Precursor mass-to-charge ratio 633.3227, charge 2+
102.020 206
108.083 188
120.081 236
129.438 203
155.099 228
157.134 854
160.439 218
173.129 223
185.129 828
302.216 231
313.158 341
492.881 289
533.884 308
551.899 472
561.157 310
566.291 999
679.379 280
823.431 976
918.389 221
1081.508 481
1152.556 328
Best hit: IAEEGSLSFGQK
Conf.: 90%
PTMs: none
Formula: C55H88N14O20
Monoisotopic mass: 1264.6299 Da
Precursor error: +0.7 ppm
Backbone bonds with an ion: 5 of 11
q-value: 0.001
Protein: PTS system, tagatose-specific IIABC component (tagABC, Q184R2)
Position in protein: 116-127
Taxon: Clostridioides difficile
Stretches of unproven order: G5-S6, S8-K12
Identified fragments:
* 566.291 = y(5)+
* 679.379 = y(6)+
* 823.431 = y(8)+
* 1081.508 = y(10)+
* 1152.556 = y(11)+
* 185.129 = b(2)+
* 157.134 = a(2)+
* 120.081 = imm F

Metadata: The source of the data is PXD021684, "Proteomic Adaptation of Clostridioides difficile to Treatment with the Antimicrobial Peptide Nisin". Sampled organism(s): Clostridioides difficile 630. The study follows the proteome of Clostridioides difficile 630Δerm adapting to a sublethal dose of the antimicrobial peptide nisin. Cultures in three biological replicates were sampled before treatment and 90 and 180 min after nisin addition. Cytosolic and membrane-enriched fractions were analysed separately by gel-based LC-MS/MS. Experimental condition: strain: 630Δerm; genotype: wild type; material: cells; medium: brain heart infusion; treatment: none (control, before nisin); time: 0 min; extract: membrane fraction; method: Q Exactive, top10 DDA. enzyme=trypsin. The fragments were produced by HCD.